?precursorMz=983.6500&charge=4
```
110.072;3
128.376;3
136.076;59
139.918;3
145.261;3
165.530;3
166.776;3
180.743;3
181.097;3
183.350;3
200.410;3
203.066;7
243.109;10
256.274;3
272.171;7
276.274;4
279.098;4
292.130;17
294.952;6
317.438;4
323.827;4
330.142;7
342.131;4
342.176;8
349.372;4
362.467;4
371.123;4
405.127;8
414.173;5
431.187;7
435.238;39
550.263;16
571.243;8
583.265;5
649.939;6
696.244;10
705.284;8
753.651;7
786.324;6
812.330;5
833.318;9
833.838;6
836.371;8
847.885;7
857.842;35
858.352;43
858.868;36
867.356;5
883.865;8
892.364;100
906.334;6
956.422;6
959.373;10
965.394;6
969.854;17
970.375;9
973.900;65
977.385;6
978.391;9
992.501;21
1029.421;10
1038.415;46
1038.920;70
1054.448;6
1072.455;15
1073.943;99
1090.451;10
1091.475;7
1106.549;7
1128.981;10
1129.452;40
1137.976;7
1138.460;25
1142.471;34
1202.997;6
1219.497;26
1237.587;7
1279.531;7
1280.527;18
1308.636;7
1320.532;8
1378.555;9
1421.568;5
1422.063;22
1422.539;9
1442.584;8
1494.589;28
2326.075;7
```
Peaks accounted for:
* 272.171 = y2+
* 435.238 = y3+
* 550.263 = y4+
* 956.422 = y7+
* 1142.471 = y9+
* 1279.531 = y10+
* 1442.584 = y11+
* 786.324 = y12++
* 892.364 = y14++
* 973.900 = y15++
* 1038.415 = y16++
* 1073.943 = y17++
* 1137.976 = y18++
* 1219.497 = y19++
* 1320.532 = y21++
* 1421.568 = y23++
* 330.142 = b4+
* 431.187 = b5+
* 977.385 = b11+
* 1090.451 = b12+
* 1494.589 = b16+
* 883.865 = y14-NH3++
* 965.394 = y15-NH3++
* 1029.421 = y16-H2O++
* 1128.981 = y18-H2O++
* 1129.452 = y18-NH3++
* 571.243 = b7-H2O+
* 959.373 = b11-H2O+
* 1072.455 = b12-H2O+
* 203.066 = int. SD
* 279.098 = int. DY
* 292.130 = int. YQ
* 342.131 = int. PDE
* 405.127 = int. SDSD
* 110.072 = imm H
* 136.076 = imm Y
* 1038.920 = y16++ isotope
Possible identities:
  GSQGTGTN[Deamidated]GSEISDSDYQAEYPDEYHGEYQDDYPR (prob. 0.99)
Modified residues: deamidation on N8; Theoretical neutral mass: 3930.5525 Da; Error: +4.7 ppm; Backbone bonds with an ion: 19 of 34; Protein match: Calponin-3 (CNN3, Q15417); Order taken from the database: G1-G4, G6-E11, S13-D14, S15-D16, P22-D23, G27-E28, Y29-D31, P34-R35

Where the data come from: Taxon: Homo sapiens. Dissociation method: HCD.